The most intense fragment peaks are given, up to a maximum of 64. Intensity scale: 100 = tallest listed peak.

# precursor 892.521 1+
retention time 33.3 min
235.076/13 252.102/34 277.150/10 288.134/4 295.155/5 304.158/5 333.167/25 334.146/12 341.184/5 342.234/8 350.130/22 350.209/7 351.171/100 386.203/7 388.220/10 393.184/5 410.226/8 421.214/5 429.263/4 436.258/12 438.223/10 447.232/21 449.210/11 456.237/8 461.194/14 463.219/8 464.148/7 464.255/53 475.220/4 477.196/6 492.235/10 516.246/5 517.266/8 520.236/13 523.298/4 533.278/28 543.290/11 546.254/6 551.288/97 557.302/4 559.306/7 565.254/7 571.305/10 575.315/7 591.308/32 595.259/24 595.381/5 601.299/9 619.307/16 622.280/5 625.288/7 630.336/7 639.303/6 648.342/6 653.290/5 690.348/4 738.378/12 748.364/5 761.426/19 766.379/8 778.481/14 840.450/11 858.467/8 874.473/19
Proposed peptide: NHVISPLL (98%)
Elemental formula: C41H69N11O11 | Calculated mass: 891.5178 Da | Backbone bonds with an ion: 7 of 7 | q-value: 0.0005 | Source protein: Antizyme inhibitor 1 (AZIN1, O14977) | Precursor neutral mass: 891.514 Da | Order not shown by the fragments: none
Annotation:
235.076/13(unknown) 252.102/34(b2) 277.150/10(unknown) 288.134/4(unknown) 295.155/5(unknown) 304.158/5(unknown) 333.167/25(unknown) 334.146/12(unknown) 341.184/5(unknown) 342.234/8(y3) 350.130/22(unknown) 350.209/7(int(HVI)) 351.171/100(b3) 386.203/7(unknown) 388.220/10(unknown) 393.184/5(unknown) 410.226/8(unknown) 421.214/5(unknown) 429.263/4(y4) 436.258/12(a4) 438.223/10(unknown) 447.232/21(b4-NH3) 449.210/11(unknown) 456.237/8(unknown) 461.194/14(unknown) 463.219/8(unknown) 464.148/7(unknown) 464.255/53(b4) 475.220/4(unknown) 477.196/6(unknown) 492.235/10(unknown) 516.246/5(unknown) 517.266/8(unknown) 520.236/13(unknown) 523.298/4(a5) 533.278/28(b5-H2O) 543.290/11(unknown) 546.254/6(unknown) 551.288/97(b5) 557.302/4(unknown) 559.306/7(unknown) 565.254/7(unknown) 571.305/10(unknown) 575.315/7(unknown) 591.308/32(unknown) 595.259/24(unknown) 595.381/5(unknown) 601.299/9(unknown) 619.307/16(unknown) 622.280/5(unknown) 625.288/7(unknown) 630.336/7(b6-H2O) 639.303/6(unknown) 648.342/6(b6) 653.290/5(unknown) 690.348/4(unknown) 738.378/12(unknown) 748.364/5(unknown) 761.426/19(b7) 766.379/8(unknown) 778.481/14(y7) 840.450/11(unknown) 858.467/8(unknown) 874.473/19(unknown)

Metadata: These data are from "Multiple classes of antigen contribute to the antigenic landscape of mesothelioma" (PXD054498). Derived from Homo sapiens. Conditions of this sample: material: pleural effusion cells; clinical group: epithelioid malignant pleural mesothelioma; extract: HLA class I peptides (W6/32 immunoprecipitation). Peptides analyzed as is, no protease digest. For these measurements the instrument was Bruker Daltonics timsTOF series.